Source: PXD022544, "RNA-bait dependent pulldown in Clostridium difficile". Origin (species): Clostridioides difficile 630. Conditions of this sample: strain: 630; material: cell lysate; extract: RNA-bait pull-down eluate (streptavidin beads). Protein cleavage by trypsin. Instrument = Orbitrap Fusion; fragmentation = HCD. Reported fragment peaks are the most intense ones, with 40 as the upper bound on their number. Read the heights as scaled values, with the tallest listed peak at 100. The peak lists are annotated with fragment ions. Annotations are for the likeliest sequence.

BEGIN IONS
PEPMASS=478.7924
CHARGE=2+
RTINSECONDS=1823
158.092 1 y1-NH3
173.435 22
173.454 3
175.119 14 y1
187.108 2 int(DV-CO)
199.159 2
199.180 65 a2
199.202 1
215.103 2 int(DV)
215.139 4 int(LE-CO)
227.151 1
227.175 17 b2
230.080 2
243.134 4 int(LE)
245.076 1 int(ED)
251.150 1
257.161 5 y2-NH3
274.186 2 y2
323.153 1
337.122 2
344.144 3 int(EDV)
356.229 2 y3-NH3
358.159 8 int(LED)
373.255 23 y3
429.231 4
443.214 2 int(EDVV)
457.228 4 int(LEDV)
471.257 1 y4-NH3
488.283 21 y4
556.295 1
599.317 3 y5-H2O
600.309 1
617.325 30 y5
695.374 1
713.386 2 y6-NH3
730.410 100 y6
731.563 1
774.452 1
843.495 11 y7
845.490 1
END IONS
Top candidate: LILEDVVR
ID confidence: 99%
Formula: C43H77N11O13
Theoretical neutral mass: 955.5702 Da
Precursor mass error: +0.0 ppm
Backbone bonds with an ion: 7 of 7
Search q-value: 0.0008
Order taken from the database: none